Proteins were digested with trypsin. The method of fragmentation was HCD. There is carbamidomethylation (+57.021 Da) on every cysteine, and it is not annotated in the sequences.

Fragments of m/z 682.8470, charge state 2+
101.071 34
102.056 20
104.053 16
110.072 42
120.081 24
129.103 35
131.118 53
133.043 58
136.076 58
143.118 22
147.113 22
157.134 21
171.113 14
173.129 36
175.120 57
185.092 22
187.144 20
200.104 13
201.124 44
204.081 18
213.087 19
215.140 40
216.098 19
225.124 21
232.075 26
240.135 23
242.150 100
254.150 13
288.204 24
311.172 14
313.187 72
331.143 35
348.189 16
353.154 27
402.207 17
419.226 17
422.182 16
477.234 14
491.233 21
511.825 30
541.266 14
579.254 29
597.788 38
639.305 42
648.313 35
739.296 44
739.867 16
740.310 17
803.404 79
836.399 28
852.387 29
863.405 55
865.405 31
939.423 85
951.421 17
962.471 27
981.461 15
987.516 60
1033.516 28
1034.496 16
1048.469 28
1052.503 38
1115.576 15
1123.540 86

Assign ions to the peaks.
{"y1": 175.120, "y3": 422.182, "y6": 739.296, "y7": 852.387, "y8": 939.423, "y9": 1052.503, "y10": 1123.540, "b2": 242.150, "b3": 313.187, "y9-H2O": 1034.496, "b2-NH3": 225.124, "Q immonium": 101.071, "E immonium": 102.056, "C(cam) immonium": 133.043}

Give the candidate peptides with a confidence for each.
LQALSLSTESCR
Match confidence: near certain, 99%
Lower-ranked matches: none

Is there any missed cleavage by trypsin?
No.

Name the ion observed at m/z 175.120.
The peak at m/z 175.120 belongs to y1, i.e. the last residue (R), charge 1+.

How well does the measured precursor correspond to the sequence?
The m/z calculates to 682.8456, so the error is +2.1 ppm.

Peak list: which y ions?
y1, y3, y6, y7, y8, y9 and y10.